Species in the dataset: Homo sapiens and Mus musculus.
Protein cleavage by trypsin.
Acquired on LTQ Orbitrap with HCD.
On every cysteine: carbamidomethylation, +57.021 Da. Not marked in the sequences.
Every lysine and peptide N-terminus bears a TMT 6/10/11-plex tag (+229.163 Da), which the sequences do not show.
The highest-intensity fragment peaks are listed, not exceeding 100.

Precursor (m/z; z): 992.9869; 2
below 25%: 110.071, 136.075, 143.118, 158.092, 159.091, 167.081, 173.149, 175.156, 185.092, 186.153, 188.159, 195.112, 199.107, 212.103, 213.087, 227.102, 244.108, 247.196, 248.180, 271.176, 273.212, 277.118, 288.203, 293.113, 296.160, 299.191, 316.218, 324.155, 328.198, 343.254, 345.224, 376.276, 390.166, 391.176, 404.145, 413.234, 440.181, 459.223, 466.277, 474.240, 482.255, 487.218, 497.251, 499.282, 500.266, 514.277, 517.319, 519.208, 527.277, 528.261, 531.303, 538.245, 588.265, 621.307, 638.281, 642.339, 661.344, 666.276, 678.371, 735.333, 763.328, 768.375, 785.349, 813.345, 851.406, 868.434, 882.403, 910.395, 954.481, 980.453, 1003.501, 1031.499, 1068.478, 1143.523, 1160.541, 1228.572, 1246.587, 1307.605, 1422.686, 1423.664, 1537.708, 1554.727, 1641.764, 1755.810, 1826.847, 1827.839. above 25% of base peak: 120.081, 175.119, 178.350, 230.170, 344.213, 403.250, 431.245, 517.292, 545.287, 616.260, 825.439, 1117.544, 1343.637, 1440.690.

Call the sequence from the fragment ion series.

Given a precursor m/z of 992.9869 and a charge of 2+, the neutral mass equals 1983.959 Da.

y series, read from the C-terminus, beginning at water plus a proton (19.018):
y1 175.119: +156.101 = R
y2 288.203: +113.084 = L/I
y3 345.224: +57.021 = G
y4 531.303: +186.079 = W
y5 678.371: +147.068 = F
y6 825.439: +147.068 = F
y7 954.481: +129.042 = E
y8 1117.544: +163.063 = Y
y9 1246.587: +129.043 = E
y10 1343.637: +97.050 = P
y11 1440.690: +97.053 = P
y12 1554.727: +114.037 = N
y13 1641.764: +87.037 = S
From the final y ion to the whole peptide (MH+): 343.20 = N with the terminal +229.16

b ladder from the N-terminus, baseline proton = 1.007:
b1 344.213: +343.206 = N with the terminal +229.16
b2 431.245: +87.032 = S
b3 545.287: +114.042 = N
b4 642.339: +97.052 = P
b6 868.434: +226.095 = a gap (could be E + P, in either order)
b7 1031.499: +163.065 = Y
b8 1160.541: +129.042 = E
b9 1307.605: +147.064 = F

Assigned peptide NSNPPEYEFFWGLR, theoretical mass 1983.968 Da. Note that the steps do not separate L from I.

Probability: 0.99
Marked peaks:
immonium F: 120.081
immonium Y: 136.075
y1-NH3: 158.092
immonium W: 159.091
y1: 175.119
internal PP: 195.112
internal PE-CO: 199.107
internal NP: 212.103
internal PE: 227.102
intact tag: 230.170
internal WG: 244.108
y2-NH3: 271.176
internal EF: 277.118
y2: 288.203
internal EY: 293.113
a1: 316.218
internal PPE: 324.155
y3-NH3: 328.198
b1: 344.213
y3: 345.224
internal PEY: 390.166
internal FWG: 391.176
a2: 403.250
b2-H2O: 413.234
b2: 431.245
internal YEF: 440.181
internal PPEY: 487.218
y4-NH3: 514.277
a3: 517.292
internal PEYE: 519.208
b3-H2O: 527.277
b3-NH3: 528.261
y4: 531.303
internal FFWG: 538.245
b3: 545.287
internal PPEYE: 616.260
b4: 642.339
y5-NH3: 661.344
internal PEYEF: 666.276
y5: 678.371
internal PPEYEF: 763.328
internal PEYEFF: 813.345
y6: 825.439
b6-NH3: 851.406
b6: 868.434
y7: 954.481
a7: 1003.501
b7: 1031.499
y8: 1117.544
b8-NH3: 1143.523
b8: 1160.541
y9-H2O: 1228.572
y9: 1246.587
b9: 1307.605
y10: 1343.637
y11-H2O: 1422.686
y11-NH3: 1423.664
y11: 1440.690
y12-NH3: 1537.708
y12: 1554.727
y13: 1641.764